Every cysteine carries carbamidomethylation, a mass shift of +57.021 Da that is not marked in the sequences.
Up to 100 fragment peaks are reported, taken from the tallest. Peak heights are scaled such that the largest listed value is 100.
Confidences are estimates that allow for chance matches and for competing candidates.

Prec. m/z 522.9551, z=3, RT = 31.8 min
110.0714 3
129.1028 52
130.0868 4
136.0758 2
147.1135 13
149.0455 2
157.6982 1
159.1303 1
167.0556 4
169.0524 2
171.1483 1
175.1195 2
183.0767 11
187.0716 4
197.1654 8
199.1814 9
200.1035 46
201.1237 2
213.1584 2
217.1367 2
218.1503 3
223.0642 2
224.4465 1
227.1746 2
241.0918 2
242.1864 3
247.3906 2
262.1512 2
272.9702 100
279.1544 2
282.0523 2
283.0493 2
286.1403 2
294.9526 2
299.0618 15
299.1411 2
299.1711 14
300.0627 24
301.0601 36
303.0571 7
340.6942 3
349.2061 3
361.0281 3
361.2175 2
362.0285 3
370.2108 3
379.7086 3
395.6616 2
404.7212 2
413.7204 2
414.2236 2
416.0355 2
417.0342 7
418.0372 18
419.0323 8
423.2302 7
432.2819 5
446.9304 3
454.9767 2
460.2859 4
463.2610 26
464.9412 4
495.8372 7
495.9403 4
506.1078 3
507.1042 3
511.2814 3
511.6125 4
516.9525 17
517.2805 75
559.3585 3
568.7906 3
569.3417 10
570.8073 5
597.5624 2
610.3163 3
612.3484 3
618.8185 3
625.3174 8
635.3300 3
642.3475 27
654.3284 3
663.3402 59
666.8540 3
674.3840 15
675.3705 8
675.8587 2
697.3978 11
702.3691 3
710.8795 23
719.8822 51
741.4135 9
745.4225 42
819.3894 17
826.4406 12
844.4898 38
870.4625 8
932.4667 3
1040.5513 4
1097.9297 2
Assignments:
147.1135  y1
218.1503  y2
432.2819  y4
569.3417  y5
697.3978  y6
349.2061  y6^2+
826.4406  y7
413.7204  y7^2+
463.2610  y8^2+
1040.5513  y9
663.3402  y12^2+
719.8822  y13^2+
242.1864  b2
642.3475  b6
741.4135  b7
870.4625  b8
618.8185  b11^2+
710.8795  b13^2+
129.1028  y1-18
130.0868  y1-17
201.1237  y2-17
340.6942  y6-17^2+
404.7212  y7-18^2+
654.3284  y12-18^2+
625.3174  b6-17
666.8540  b12-17^2+
702.3691  b13-17^2+
516.9525  p-18^3+
517.2805  p-17^3+
286.1403  internal GEV
110.0714  Imm-H
414.2236  y7^2+ isotope
Sequence: KIGEVDVEQHTLAK
Assignment confidence: confident
Runners-up: none close
Modified residues: none
Molecular formula: C68H115N19O23
Calculated monoisotopic mass: 1565.8413 Da
Error: +1.4 ppm
Matched intensity: 44%
Bonds covered: 11 of 13
Source protein: G2/mitotic-specific cyclin-B1 (CCNB1, P14635)
Taxon: Homo sapiens
Precursor neutral mass: 1565.843 Da
Order not fixed by the main ion series: G3-V5

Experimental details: organism=Homo sapiens. Fragmentation = HCD.